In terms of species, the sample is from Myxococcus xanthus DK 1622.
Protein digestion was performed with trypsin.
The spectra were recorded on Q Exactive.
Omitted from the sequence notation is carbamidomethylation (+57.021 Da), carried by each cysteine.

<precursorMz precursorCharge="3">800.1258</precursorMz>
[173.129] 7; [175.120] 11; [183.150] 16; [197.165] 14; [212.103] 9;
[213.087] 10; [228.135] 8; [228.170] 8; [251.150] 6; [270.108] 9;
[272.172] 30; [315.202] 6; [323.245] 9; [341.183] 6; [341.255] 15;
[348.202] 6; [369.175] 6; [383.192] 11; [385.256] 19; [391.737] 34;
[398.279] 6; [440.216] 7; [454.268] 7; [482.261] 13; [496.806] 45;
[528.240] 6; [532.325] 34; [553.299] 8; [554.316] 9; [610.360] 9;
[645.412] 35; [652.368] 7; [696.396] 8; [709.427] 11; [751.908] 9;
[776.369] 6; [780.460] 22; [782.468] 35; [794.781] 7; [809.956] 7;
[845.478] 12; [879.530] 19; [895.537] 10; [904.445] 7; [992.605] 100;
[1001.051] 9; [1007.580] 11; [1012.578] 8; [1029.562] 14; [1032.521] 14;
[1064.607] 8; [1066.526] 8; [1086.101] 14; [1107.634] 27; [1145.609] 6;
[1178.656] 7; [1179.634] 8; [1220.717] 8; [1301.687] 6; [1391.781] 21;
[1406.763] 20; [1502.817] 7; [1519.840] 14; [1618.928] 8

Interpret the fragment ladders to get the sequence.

Precursor m/z 800.1258, charge 3+, neutral mass 2397.356 Da.

y series, reading in from the C-terminus, initial value water plus a proton (19.018):
y1 175.120: +156.102 = R
y2 272.172: +97.052 = P
y3 385.256: +113.084 = L/I
y4 532.325: +147.069 = F
y5 645.412: +113.087 = L/I
y6 782.468: +137.056 = H
y8 992.605: +210.137 = possibly L/I + P
y9 1107.634: +115.029 = D
y10 1220.717: +113.083 = L/I
y12 1391.781: +171.064 = possibly G + N
y13 1519.840: +128.059 = Q
Final y -> MH+: 878.52 = an unresolved gap

Reading the b ions from the N-terminus, with a proton (1.007) as the start:
b2 228.170: +227.163 = possibly K + V
b3 341.255: +113.085 = L/I
b4 398.279: +57.024 = G
b6 610.360: +212.081 = possibly D + P
b7 709.427: +99.067 = V
b8 780.460: +71.033 = A
b9 879.530: +99.070 = V
b10 1007.580: +128.050 = Q
b11 1064.607: +57.027 = G
b12 1178.656: +114.049 = N
b14 1406.763: +228.107 = possibly D + L/I, or E + V, or M + P

So far the sequence reads [gap 227.163]LG[gap 212.081]VAVQGNLD[gap 210.137]HLFLPR, with masses in place of the unread parts. Mass does not tell L from I, so L stands for either.

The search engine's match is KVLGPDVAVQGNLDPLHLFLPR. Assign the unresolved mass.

- KV: calculated 227.163, observed 227.163
- PD: calculated 212.080, observed 212.081
- PL: calculated 210.137, observed 210.137
Total: 2397.353 Da calculated, 2397.356 Da from the precursor.

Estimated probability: 0.99
Fragment assignments:
| m/z | ion |
|---|---|
| 992.605 | y8 |
| 496.806 | y8++ |
| 782.468 | y6 |
| 645.412 | y5 |
| 391.737 | y6++ |
| 532.325 | y4 |
| 272.172 | y2 |
| 1107.634 | y9 |
| 780.460 | b8 |
| 1391.781 | y12 |
| 1406.763 | b14 |
| 879.530 | b9 |
| 385.256 | y3 |
| 341.255 | b3 |
| 1519.840 | y13 |
| 1029.562 | y19++ |
| 1086.101 | y20++ |
| 482.261 | internal PDVAV |
| 845.478 | y15++ |
| 383.192 | internal LGPD |
| 175.120 | y1 |
| 709.427 | b7 |
| 1007.580 | b10 |
| 213.087 | internal PD |
| 1001.051 | y18++ |
| 751.908 | y13-NH3++ |
| 610.360 | b6 |
| 554.316 | y9++ |
| 270.108 | internal GPD |
| 323.245 | b3-H2O |
| 228.170 | b2 |
| 1220.717 | y10 |
| 228.135 | internal VQ |
| 696.396 | y12++ |
| 1064.607 | b11 |
| 1502.817 | y13-NH3 |
| 809.956 | y14++ |
| 1178.656 | b12 |
| 440.216 | internal NLDP |
| 348.202 | internal PLH |
| 398.279 | b4 |
| 369.175 | internal GPDV |
| 251.150 | internal LH |